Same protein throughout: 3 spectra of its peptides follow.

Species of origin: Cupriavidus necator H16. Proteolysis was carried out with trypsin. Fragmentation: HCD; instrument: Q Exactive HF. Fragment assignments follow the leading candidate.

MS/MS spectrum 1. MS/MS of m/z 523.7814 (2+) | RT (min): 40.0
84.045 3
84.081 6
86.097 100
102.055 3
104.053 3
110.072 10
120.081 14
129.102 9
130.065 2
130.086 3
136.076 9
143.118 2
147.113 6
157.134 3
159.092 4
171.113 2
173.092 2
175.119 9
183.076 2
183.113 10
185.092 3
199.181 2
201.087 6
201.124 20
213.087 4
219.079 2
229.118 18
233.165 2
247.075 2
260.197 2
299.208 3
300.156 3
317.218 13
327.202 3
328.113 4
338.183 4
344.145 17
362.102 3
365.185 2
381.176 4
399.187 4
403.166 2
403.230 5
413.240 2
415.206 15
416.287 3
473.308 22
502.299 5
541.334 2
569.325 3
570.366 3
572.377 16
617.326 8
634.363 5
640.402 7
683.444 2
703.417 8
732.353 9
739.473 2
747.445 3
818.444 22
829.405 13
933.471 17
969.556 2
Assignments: 147.11 is y1, 260.20 is y2, 317.22 is y3, 416.29 is y4, 473.31 is y5, 572.38 is y6, 703.42 is y7, 818.44 is y8, 933.47 is y9, 229.12 is b2, 344.15 is b3, 129.10 is y1-H2O, 130.09 is y1-NH3, 299.21 is y3-H2O, 201.12 is a2, 143.12 is internal GL-CO, 171.11 is internal GL, 219.08 is internal DM-CO, 247.08 is internal DM, 327.20 is internal GVGL, 362.10 is internal DDM, 403.17 is internal DMVG, 84.08 is imm K-NH3, 86.10 is imm L/I, 104.05 is imm M
Interpretation: LDDMVGVGLK, 99%

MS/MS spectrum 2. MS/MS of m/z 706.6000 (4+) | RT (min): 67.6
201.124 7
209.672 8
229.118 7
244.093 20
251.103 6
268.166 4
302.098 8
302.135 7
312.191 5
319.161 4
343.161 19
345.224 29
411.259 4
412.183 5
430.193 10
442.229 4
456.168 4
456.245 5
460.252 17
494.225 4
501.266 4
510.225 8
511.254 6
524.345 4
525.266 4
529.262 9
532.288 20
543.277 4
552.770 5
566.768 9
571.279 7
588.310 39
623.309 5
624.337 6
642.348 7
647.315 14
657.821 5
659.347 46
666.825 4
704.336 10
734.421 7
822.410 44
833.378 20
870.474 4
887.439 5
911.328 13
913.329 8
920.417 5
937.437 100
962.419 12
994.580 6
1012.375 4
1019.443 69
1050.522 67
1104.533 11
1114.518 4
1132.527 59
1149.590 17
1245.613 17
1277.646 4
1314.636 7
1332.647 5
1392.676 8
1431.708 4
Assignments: 345.22 is y3, 460.25 is y4, 588.31 is y5, 659.35 is y6, 822.41 is y7, 937.44 is y8, 1050.52 is y9, 1149.59 is y10, 1277.65 is y11, 1392.68 is y12, 532.29 is b4, 647.32 is b5, 704.34 is b6, 833.38 is b7, 962.42 is b8, 1019.44 is b9, 510.23 is b9 2+, 1132.53 is b10, 566.77 is b10 2+, 1245.61 is b11, 623.31 is b11 2+, 1332.65 is b12, 666.83 is b12 2+, 1431.71 is b13, 887.44 is b16 2+, 571.28 is y5-NH3, 920.42 is y8-NH3, 1114.52 is b10-H2O, 1314.64 is b12-H2O, 657.82 is b12-H2O 2+, 1104.53 is a10, 201.12 is internal LS, 229.12 is internal LN[Deamidated], 244.09 is internal DQ, 302.10 is internal N[Deamidated]GE, 302.14 is internal SVD, 343.16 is internal VDQ, 430.19 is internal SVDQ, 442.23 is internal VDQV, 456.25 is internal DQVI
Interpretation: DRFLN[Deamidated]GEEGLLSVDQVIDYAQDGLR, 99%

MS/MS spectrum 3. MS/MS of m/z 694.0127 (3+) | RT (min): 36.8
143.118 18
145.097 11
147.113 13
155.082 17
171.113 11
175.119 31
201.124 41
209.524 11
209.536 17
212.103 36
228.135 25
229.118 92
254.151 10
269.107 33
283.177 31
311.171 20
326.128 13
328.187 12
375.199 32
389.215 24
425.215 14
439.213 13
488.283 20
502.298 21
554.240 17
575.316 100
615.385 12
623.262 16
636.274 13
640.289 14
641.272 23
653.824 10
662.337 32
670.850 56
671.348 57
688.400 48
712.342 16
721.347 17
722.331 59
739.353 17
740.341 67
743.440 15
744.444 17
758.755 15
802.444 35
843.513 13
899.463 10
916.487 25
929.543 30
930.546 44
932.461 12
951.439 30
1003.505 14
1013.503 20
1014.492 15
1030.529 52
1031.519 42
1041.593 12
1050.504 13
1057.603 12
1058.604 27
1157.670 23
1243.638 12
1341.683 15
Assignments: 175.12 is y1, 375.20 is y3, 488.28 is y4, 575.32 is y5, 688.40 is y6, 802.44 is y7, 916.49 is y8, 1030.53 is y9, 1243.64 is y12, 670.85 is y13 2+, 269.11 is b2, 326.13 is b3, 439.21 is b4, 554.24 is b5, 641.27 is b6, 740.34 is b7, 951.44 is b10, 1050.50 is b11, 899.46 is y8-NH3, 1013.50 is y9-NH3, 662.34 is y13-NH3 2+, 623.26 is b6-H2O, 722.33 is b7-H2O, 712.34 is a7, 143.12 is internal GI-CO, 155.08 is internal PG, 171.11 is internal GI, 201.12 is internal LS, 212.10 is internal PGG, 228.14 is internal NL, 229.12 is internal IN[Deamidated], 254.15 is internal VPG, 311.17 is internal VPGG, 425.22 is internal PGGVN, 671.35 is y13 2+ isotope
Interpretation: MHGIN[Deamidated]SVPGGVNNNLSIAER, 98%

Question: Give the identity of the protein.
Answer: NAD-reducing hydrogenase HoxS subunit beta (hoxH, P22320).

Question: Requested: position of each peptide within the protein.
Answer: LDDMVGVGLK (77-86), MHGINSVPGGVNNNLSIAER (169-188), DRFLNGEEGLLSVDQVIDYAQDGLR (189-213).

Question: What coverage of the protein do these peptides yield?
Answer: They account for 55 of the protein's 488 residues (11%).